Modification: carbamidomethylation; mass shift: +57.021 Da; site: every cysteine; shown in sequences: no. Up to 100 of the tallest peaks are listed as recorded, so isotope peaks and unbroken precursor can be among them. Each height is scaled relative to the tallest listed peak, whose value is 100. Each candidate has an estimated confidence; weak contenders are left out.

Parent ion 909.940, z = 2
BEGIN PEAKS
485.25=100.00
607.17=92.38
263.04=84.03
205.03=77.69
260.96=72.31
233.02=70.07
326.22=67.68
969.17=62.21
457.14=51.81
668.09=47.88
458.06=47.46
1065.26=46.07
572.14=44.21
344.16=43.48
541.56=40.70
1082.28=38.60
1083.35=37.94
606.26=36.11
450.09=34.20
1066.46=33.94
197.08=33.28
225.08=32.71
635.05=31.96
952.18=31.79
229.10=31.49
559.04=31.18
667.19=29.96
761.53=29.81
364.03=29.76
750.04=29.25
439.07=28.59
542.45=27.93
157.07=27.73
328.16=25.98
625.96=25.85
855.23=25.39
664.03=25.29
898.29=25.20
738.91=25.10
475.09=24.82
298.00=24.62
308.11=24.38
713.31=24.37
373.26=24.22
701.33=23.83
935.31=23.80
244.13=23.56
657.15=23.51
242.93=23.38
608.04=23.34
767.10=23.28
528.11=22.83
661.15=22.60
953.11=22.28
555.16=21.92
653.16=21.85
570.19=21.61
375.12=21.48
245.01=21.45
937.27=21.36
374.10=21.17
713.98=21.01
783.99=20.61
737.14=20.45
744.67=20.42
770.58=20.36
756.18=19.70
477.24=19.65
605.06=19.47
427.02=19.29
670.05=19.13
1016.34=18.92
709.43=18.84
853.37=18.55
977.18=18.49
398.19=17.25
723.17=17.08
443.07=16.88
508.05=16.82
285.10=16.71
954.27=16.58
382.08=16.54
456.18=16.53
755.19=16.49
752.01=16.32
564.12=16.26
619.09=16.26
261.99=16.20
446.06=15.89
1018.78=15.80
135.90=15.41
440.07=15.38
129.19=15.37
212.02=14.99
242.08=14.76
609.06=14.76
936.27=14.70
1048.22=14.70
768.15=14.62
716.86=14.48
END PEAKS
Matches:
1) NNNNDIVNAIMELTML [secure, 99%]
Mods: none | Calculated monoisotopic mass: 1817.8652 Da | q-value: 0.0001 | Protein match: Nascent polypeptide-associated complex subunit alpha (Nacalpha, Q94518) | Residues: 202-217 | Organism: Drosophila melanogaster | Neutral mass: 1817.865 Da | Stretches of unproven order: I6-N8, A9-M11, M15-L16
Peaks accounted for:
y_2	263.04
b_4	457.14
b_5	572.14
y_5	606.26
b_2	229.10
b_6-H2O	667.19
y_3	364.03
b_4-H2O	439.07
b_8	898.29
b_5-NH3	555.16
y_4	477.24
b_2-NH3	212.02

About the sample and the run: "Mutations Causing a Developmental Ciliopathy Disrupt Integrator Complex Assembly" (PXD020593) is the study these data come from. Species in the dataset: Drosophila melanogaster and Homo sapiens. Conditions of this sample: strain: S2. The digestion used trypsin. Which instrument? Orbitrap Fusion. Fragment tolerance: 0.5 m/z.